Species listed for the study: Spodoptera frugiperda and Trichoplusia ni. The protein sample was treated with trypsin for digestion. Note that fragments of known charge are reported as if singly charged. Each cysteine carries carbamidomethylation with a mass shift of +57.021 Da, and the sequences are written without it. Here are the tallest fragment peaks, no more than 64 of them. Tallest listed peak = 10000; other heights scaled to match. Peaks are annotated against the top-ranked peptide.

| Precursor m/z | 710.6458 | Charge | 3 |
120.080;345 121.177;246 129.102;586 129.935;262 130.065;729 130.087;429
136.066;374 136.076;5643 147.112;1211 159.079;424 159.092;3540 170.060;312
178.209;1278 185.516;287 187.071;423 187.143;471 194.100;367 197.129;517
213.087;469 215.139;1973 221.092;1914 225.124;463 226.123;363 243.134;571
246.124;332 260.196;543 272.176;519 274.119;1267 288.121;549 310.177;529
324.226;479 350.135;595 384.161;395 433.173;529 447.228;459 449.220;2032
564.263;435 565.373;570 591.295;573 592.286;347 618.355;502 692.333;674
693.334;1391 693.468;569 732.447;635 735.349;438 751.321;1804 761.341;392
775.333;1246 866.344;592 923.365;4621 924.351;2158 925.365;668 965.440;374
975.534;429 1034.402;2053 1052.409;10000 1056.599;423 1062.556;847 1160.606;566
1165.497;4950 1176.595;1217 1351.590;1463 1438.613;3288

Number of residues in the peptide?
The peptide is 18 residues long.

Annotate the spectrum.
mz,ion
129.102,y(1)-18
130.087,y(1)-17
136.076,imm(Y)
147.112,y(1)
159.092,imm(W)
187.071,GE internal
187.143,TL-28 internal
197.129,TL-18 internal
215.139,TL internal
221.092,b(2)
225.124,IE-18 internal
243.134,IE internal
246.124,SW-28 internal
274.119,SW internal
288.121,GET internal
310.177,y(2)
350.135,b(3)
433.173,b(4)-18
447.228,y(3)
564.263,b(5)
591.295,y(5)
692.333,b(6)
751.321,y(6)
761.341,b(7)-18
775.333,y(13)-17^2
866.344,y(7)
923.365,y(8)
965.440,b(8)
1034.402,y(9)-18
1052.409,y(9)
1165.497,y(10)
1351.590,y(11)
1438.613,y(12)

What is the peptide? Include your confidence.
YGETLQSWIEGDCSGHYK (99%)

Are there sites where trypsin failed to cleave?
No site was missed.

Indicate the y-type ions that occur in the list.
y1, y2, y3, y5, y6, y7, y8, y9, y10, y11 and y12.